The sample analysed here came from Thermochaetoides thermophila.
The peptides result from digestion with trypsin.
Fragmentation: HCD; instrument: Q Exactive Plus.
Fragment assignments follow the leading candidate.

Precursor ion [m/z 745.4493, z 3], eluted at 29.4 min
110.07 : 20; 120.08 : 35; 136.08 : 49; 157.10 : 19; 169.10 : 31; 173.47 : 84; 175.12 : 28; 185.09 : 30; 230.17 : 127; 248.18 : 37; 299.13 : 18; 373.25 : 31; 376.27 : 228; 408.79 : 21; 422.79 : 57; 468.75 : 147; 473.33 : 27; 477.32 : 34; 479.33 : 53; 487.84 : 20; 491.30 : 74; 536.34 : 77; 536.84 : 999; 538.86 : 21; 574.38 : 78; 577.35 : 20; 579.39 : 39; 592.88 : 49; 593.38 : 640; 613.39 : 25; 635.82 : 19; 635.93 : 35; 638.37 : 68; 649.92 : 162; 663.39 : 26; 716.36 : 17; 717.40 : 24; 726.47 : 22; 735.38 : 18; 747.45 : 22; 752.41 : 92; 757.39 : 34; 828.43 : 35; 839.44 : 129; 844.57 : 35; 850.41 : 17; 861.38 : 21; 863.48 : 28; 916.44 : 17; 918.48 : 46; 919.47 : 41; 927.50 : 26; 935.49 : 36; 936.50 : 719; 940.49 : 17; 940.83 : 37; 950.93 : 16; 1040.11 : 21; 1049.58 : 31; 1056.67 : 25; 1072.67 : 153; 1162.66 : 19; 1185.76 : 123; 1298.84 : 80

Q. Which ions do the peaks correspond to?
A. 376.27 -> y1, 491.30 -> y2, 638.37 -> y3, 752.41 -> y4, 839.44 -> y5, 936.50 -> y6, 468.75 -> y6++, 1049.58 -> y7, 1162.66 -> y8, 373.25 -> b3++, 844.57 -> b4, 422.79 -> b4++, 479.33 -> b5++, 1072.67 -> b6, 536.84 -> b6++, 1185.76 -> b7, 593.38 -> b7++, 1298.84 -> b8, 649.92 -> b8++, 735.38 -> y4-NH3, 918.48 -> y6-H2O, 919.47 -> y6-NH3, 157.10 -> PS-CO internal, 185.09 -> PS internal, 299.13 -> PSN internal, 120.08 -> imm. F, 230.17 -> whole tag

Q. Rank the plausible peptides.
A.
- [TMT6plex]-K[TMT6plex]SAVLDLIPSNFDK[TMT6plex]: 0.99

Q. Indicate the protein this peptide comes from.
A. protein disulfide-isomerase (CTHT_0065740, G0SGB6, Chaetomium thermophilum), residues 19 to 32.

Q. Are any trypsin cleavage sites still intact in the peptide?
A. Count: 1. Location: after K1.